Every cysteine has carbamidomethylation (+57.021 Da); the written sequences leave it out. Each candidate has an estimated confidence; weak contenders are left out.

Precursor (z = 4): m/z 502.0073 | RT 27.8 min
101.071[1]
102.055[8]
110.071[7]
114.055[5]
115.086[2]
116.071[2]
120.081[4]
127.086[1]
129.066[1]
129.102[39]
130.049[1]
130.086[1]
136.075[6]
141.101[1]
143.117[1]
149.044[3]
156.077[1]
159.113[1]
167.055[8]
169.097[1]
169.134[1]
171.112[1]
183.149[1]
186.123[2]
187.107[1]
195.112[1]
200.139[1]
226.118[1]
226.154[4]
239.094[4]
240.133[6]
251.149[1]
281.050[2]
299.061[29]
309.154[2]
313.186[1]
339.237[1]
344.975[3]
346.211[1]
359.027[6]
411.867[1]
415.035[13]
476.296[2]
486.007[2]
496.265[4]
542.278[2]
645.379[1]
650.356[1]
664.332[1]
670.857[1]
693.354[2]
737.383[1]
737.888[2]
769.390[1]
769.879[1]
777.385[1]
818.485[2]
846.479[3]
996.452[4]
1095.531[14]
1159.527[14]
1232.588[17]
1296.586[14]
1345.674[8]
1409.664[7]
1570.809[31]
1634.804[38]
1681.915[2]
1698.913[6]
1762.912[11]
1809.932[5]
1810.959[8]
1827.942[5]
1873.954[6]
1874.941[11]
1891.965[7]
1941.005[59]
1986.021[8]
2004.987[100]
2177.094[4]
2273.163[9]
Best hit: (+42.01)-AEKPKLHYFNARGRM(+15.99)E
Estimated confidence: 99%
Also possible: none in contention
Mods: acetylation on the N-terminus and oxidation on M15; Chemical formula: C88H137N27O25S; Monoisotopic mass: 2004.0000 Da; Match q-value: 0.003; Protein match: Glutathione S-transferase A1 (GSTA1, P08263); Order not shown by the fragments: F9-A11, R12-E16
Peak identities:
1634.804	y13
1570.809	y13-CH4SO
1232.588	y10-CH4SO
1095.531	y9-CH4SO
1296.586	y10
1159.527	y9
1874.941	y15-NH3
1762.912	y14
1345.674	y11-CH4SO
102.055	Imm-E
110.071	Imm-H
1891.965	y15
1409.664	y11
1698.913	y14-CH4SO
136.075	Imm-Y
1873.954	y15-H2O
114.055	b1
120.081	Imm-F
996.452	y8
496.265	b8-H2O++
846.479	b7
476.296	internal-PKLH
818.485	a7
486.007	prec-CH4SO++++
769.390	y12++
130.049	y1-H2O
339.237	internal-PKL
737.383	y12-CH4SO++
346.211	b6-H2O++
664.332	y5

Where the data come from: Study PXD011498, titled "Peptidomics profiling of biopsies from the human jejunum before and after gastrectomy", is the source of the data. Taxon: Homo sapiens. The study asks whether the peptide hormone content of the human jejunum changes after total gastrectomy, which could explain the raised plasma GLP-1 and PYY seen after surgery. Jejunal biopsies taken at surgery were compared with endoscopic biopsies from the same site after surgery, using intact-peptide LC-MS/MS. Sample details: material: jejunum biopsy tissue; extract: peptides, guanidine HCl homogenate, acetonitrile precipitation, HLB solid phase extraction, reduced and alkylated. Proteolytic digestion was not part of the sample preparation. Spectrometer: Q Exactive.